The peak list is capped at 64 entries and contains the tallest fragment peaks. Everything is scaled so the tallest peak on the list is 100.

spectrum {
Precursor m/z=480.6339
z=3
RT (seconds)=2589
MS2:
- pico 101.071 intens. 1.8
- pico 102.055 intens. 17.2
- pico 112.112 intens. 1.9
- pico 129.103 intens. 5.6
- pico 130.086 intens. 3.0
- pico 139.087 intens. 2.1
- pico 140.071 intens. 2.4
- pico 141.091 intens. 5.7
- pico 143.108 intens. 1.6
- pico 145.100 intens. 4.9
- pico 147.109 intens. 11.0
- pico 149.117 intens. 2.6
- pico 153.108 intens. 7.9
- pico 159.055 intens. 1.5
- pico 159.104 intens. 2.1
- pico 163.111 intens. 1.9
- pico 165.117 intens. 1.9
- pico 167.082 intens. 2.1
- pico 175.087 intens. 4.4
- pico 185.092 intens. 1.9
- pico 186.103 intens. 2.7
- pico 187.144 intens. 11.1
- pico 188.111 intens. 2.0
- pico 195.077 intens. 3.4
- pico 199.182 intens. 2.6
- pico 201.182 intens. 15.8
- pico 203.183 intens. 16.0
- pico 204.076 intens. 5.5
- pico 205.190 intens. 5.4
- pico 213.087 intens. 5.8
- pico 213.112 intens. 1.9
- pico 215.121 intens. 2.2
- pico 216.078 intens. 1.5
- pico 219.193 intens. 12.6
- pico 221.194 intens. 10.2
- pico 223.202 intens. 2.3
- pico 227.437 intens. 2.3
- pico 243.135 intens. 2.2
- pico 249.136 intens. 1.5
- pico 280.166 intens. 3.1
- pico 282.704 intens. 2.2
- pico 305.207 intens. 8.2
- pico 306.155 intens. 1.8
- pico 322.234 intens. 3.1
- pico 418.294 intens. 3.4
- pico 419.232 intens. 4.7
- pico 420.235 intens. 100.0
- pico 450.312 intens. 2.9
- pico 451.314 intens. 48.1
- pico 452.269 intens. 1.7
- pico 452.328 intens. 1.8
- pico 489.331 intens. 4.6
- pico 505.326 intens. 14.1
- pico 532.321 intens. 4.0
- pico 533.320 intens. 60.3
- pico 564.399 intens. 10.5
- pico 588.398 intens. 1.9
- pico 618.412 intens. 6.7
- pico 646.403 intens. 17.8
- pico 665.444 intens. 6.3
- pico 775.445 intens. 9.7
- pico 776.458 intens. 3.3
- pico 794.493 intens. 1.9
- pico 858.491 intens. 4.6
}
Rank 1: [+304.2054]-DLIETLK[+304.2054]
ID confidence: toss-up, 45%
Other candidates: [+304.2054]-DLLETLK[+304.2054], toss-up, 45%
The I/L forms fit the peaks equally well.
Fragment matches for the first candidate:
451.314  y1
564.399  y2
282.704  y2 2+
665.444  y3
794.493  y4
420.235  b1
533.320  b2
646.403  b3
775.445  b4
858.491  b5-H2O
505.326  a2
618.412  a3
102.055  imm(E)

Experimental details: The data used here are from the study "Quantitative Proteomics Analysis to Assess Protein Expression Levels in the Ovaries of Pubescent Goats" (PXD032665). Species of origin: Capra hircus. Sample conditions: strain: Anhui white goat; material: ovary; itraq mix: prepubertal and pubertal ovaries. Digestion enzyme: trypsin. What were the spectra measured on? Q Exactive HF.